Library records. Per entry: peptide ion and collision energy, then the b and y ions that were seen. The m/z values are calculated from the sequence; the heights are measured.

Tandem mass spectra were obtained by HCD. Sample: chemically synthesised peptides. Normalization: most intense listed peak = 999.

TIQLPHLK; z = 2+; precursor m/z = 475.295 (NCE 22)
* 147.113/40 = y1
* 215.139/400 = b2
* 260.197/20 = y2
* 343.198/170 = b3
* 368.229/210 = y6 2+
* 397.256/20 = y3
* 424.771/70 = y7 2+
* 456.282/50 = b4
* 494.309/260 = y4
* 607.393/200 = y5
* 690.393/20 = b6
* 735.451/999 = y6
* 803.477/30 = b7

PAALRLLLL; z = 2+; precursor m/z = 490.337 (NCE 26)
* 132.102/300 = y1
* 169.097/430 = b2
* 240.134/150 = b3
* 245.186/380 = y2
* 368.247/999 = b7 2+
* 424.789/470 = b8 2+
* 622.404/180 = b6
* 735.488/799 = b7
* 740.539/240 = y6
* 811.576/819 = y7
* 848.572/250 = b8
* 882.614/909 = y8

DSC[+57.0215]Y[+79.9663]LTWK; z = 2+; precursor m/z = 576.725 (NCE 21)
* 147.113/190 = y1
* 203.066/230 = b2
* 333.192/250 = y2
* 363.097/80 = b3
* 434.240/260 = y3
* 475.696/999 = y6 2+
* 519.212/370 = y7 2+
* 547.324/190 = y4
* 606.127/100 = b4
* 719.211/80 = b5
* 790.354/559 = y5
* 820.258/80 = b6
* 950.384/480 = y6
* 1006.338/30 = b7

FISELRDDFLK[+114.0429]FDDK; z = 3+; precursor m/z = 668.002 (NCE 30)
* 147.113/30 = y1
* 261.160/70 = b2
* 262.140/90 = y2
* 377.167/30 = y3
* 524.235/70 = y4
* 763.386/80 = y11 2+
* 766.373/50 = y5
* 827.907/40 = y12 2+
* 871.423/999 = y13 2+
* 879.457/20 = y6
* 927.965/100 = y14 2+
* 928.447/110 = b14 2+
* 976.473/50 = b8
* 1026.526/20 = y7
* 1123.542/20 = b9

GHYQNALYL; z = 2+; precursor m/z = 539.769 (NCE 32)
* 132.102/230 = y1
* 195.088/120 = b2
* 295.165/659 = y2
* 300.630/50 = b5 2+
* 336.148/130 = b6 2+
* 358.151/130 = b3
* 486.210/100 = b4
* 600.253/250 = b5
* 671.290/999 = b6
* 784.374/739 = b7
* 947.437/80 = b8

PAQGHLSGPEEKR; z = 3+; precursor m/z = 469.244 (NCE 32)
* 169.097/170 = b2
* 175.119/250 = y1
* 246.122/270 = b5 2+
* 302.664/150 = b6 2+
* 303.214/250 = y2
* 329.680/280 = y5 2+
* 346.180/120 = b7 2+
* 358.190/140 = y6 2+
* 401.706/120 = y7 2+
* 432.257/130 = y3
* 458.248/90 = y8 2+
* 491.236/579 = b5
* 526.778/200 = y9 2+
* 555.289/280 = y10 2+
* 561.299/110 = y4
* 604.320/70 = b6
* 619.318/200 = y11 2+
* 654.836/689 = y12 2+
* 658.352/290 = y5
* 715.373/559 = y6
* 802.405/999 = y7
* 915.489/300 = y8
* 1052.548/80 = y9

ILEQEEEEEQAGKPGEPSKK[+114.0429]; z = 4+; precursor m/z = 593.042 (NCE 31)
* 227.175/280 = b2
* 261.156/140 = y1
* 287.171/210 = y4 2+
* 356.218/110 = b3
* 389.251/50 = y2
* 414.226/20 = y11 3+
* 428.730/250 = y7 2+
* 476.283/50 = y3
* 484.277/110 = b4
* 492.777/130 = y8 2+
* 521.288/470 = y9 2+
* 556.807/999 = y10 2+
* 573.336/470 = y4
* 613.319/320 = b5
* 620.836/549 = y11 2+
* 685.357/420 = y12 2+
* 702.378/40 = y5
* 742.362/230 = b6
* 749.878/230 = y13 2+
* 759.400/40 = y6
* 814.400/140 = y14 2+
* 856.452/799 = y7
* 871.404/240 = b7
* 878.921/60 = y15 2+
* 943.442/100 = y16 2+
* 1000.447/200 = b8
* 1041.569/30 = y9
* 1129.490/40 = b9

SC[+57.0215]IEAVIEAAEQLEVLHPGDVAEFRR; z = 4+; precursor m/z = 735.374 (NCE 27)
* 175.119/86 = y1
* 248.070/742 = b2
* 361.154/257 = b3
* 490.197/171 = b4
* 523.773/457 = y9 2+
* 546.630/57 = y14 3+
* 561.234/200 = b5
* 592.302/285 = y10 2+
* 648.844/257 = y11 2+
* 656.010/57 = y17 3+
* 660.302/285 = b6
* 679.689/285 = y18 3+
* 698.378/314 = y12 2+
* 722.703/285 = y19 3+
* 760.397/885 = y20 3+
* 762.900/657 = y13 2+
* 773.386/86 = b7
* 793.420/171 = y21 3+
* 817.099/285 = y22 3+
* 819.442/628 = y14 2+
* 860.114/371 = y23 3+
* 883.471/428 = y15 2+
* 897.808/257 = y24 3+
* 902.429/86 = b8
* 947.992/457 = y16 2+
* 983.511/628 = y17 2+
* 1019.029/885 = y18 2+
* 1044.503/200 = b10
* 1083.551/999 = y19 2+
* 1140.093/485 = y20 2+
* 1189.627/57 = y21 2+
* 1225.145/57 = y22 2+

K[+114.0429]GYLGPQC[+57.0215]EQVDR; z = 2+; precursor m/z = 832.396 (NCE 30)
* 175.119/80 = y1
* 290.146/20 = y2
* 300.167/90 = b2
* 389.214/40 = y3
* 463.230/270 = b3
* 516.232/30 = y8 2+
* 517.273/70 = y4
* 544.743/40 = y9 2+
* 576.314/300 = b4
* 633.336/130 = b5
* 646.315/30 = y5
* 806.346/80 = y6
* 858.447/30 = b7
* 1031.458/410 = y8
* 1088.479/999 = y9
* 1201.563/320 = y10
* 1275.579/30 = b10
* 1364.626/130 = y11
* 1421.648/80 = y12

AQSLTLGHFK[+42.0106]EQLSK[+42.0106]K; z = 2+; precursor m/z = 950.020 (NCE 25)
* 200.103/100 = b2
* 317.218/250 = y2
* 404.250/430 = y3
* 501.267/80 = b5
* 517.334/150 = y4
* 614.351/70 = b6
* 645.393/130 = y5
* 671.372/100 = b7
* 691.857/100 = b12 2+
* 750.414/250 = y12 2+
* 774.436/110 = y6
* 806.956/110 = y13 2+
* 808.431/130 = b8
* 850.473/519 = y14 2+
* 876.968/90 = b15 2+
* 944.541/100 = y7
* 955.500/140 = b9
* 1091.609/240 = y8
* 1125.605/130 = b10
* 1228.668/420 = y9
* 1254.648/300 = b11
* 1285.690/999 = y10
* 1382.706/140 = b12
* 1398.774/330 = y11
* 1495.790/490 = b13
* 1499.822/290 = y12
* 1582.822/110 = b14

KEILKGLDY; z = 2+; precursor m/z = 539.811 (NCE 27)
* 182.081/256 = y1
* 258.145/122 = b2
* 297.108/473 = y2
* 371.229/189 = b3
* 449.274/756 = b8 2+
* 484.313/229 = b4
* 595.309/378 = y5
* 612.408/176 = b5
* 708.393/473 = y6
* 782.513/162 = b7
* 821.477/999 = y7
* 897.540/162 = b8
* 950.519/877 = y8

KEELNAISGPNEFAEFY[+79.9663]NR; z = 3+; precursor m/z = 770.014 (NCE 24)
* 175.119/60 = y1
* 513.708/190 = y7 2+
* 532.192/330 = y3
* 614.314/70 = b5
* 641.817/599 = b12 2+
* 679.260/649 = y4
* 683.777/300 = y10 2+
* 685.352/280 = b6
* 712.288/290 = y11 2+
* 715.352/230 = b13 2+
* 750.870/170 = b14 2+
* 755.804/350 = y12 2+
* 798.436/559 = b7
* 808.303/400 = y5
* 812.346/170 = y13 2+
* 879.340/999 = y6
* 885.468/280 = b8
* 942.489/300 = b9
* 1026.408/450 = y7
* 1282.627/170 = b12

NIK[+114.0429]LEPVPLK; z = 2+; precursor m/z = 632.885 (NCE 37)
* 147.113/260 = y1
* 228.134/70 = b2
* 260.197/110 = y2
* 357.250/999 = y3
* 456.318/30 = y4
* 470.272/100 = b3
* 519.321/20 = y8 2+
* 553.371/280 = y5
* 575.863/30 = y9 2+
* 583.356/30 = b4
* 682.413/110 = y6
* 712.399/20 = b5
* 795.497/260 = y7
* 908.520/30 = b7
* 1037.635/240 = y8

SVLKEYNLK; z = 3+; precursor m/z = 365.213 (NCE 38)
* 147.113/999 = y1
* 187.108/290 = b2
* 260.197/709 = y2
* 374.240/400 = y3
* 397.724/100 = y6 2+
* 537.303/420 = y4
* 666.346/729 = y5
* 794.441/300 = y6